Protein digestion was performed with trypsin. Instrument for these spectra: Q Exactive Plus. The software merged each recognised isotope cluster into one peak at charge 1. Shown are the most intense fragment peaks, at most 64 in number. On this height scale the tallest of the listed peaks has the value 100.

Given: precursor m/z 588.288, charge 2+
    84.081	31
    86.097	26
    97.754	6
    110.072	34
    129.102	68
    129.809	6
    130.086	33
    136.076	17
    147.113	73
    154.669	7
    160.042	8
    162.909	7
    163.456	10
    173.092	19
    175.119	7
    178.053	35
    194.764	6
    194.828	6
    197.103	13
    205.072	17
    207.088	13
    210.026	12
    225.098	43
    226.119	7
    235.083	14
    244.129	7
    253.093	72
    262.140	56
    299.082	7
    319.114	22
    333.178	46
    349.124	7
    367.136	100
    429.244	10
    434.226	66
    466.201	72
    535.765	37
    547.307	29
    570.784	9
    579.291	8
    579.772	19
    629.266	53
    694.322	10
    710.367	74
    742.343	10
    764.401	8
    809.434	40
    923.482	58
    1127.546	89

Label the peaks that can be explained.
y1+ +K at 147.113, y2+ +D at 262.140, y3+ +A at 333.178, y4+ +T at 434.226, y5+ +L at 547.307, b5+ at 629.266, b6+ +L at 742.343, y1-H2O+ at 129.102, y1-NH3+ at 130.086, y2-H2O+ at 244.129, p-H2O++ at 579.291, p-NH3++ at 579.772, Imm-K-NH3 at 84.081, Imm-L/I at 86.097, Imm-H at 110.072

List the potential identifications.
FNHETLTADK
Probability: 0.99
Alternatives: none found

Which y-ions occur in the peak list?
y1, y2, y3, y4 and y5.